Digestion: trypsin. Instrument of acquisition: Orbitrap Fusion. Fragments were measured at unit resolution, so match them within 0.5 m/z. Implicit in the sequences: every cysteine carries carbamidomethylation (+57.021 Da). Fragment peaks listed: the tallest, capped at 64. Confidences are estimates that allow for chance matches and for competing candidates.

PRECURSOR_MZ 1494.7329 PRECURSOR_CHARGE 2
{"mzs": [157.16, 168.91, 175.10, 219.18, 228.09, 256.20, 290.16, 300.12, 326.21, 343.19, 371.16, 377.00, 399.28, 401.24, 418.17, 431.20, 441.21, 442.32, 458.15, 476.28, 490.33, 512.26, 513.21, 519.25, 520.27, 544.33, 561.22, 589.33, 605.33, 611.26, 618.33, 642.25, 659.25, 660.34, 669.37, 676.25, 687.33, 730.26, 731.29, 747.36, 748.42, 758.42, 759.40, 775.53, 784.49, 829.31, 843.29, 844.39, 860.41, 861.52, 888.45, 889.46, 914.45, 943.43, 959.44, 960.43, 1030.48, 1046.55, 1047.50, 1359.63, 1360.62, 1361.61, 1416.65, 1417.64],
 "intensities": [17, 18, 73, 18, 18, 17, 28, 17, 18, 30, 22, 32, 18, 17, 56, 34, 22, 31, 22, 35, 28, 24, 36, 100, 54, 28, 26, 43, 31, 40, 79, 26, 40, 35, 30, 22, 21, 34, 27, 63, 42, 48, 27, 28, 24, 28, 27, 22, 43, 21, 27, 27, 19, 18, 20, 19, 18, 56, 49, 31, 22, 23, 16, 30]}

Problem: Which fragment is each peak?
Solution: {"519.25": "y4+", "618.33": "y5+", "175.10": "y1+", "747.36": "y6+", "418.17": "y3+", "1046.55": "y8+", "758.42": "b7-NH3+", "860.41": "y7+", "589.33": "b5+", "476.28": "b4+", "1359.63": "y11+", "290.16": "y2+", "888.45": "b8+", "759.40": "b7-NH3+ M+1", "561.22": "a5+", "1360.62": "y11+ M+1", "458.15": "b4-H2O+", "676.25": "a6+", "687.33": "b6-NH3+", "861.52": "y7+ M+1", "959.44": "b9+", "1030.48": "b10+", "219.18": "a2+", "401.24": "y3-NH3+", "157.16": "y1-H2O+", "1416.65": "y12+"}

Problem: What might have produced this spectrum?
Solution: VFDNLDALAAAAGTELGPTDWLEVTQDR (confidence 0.99)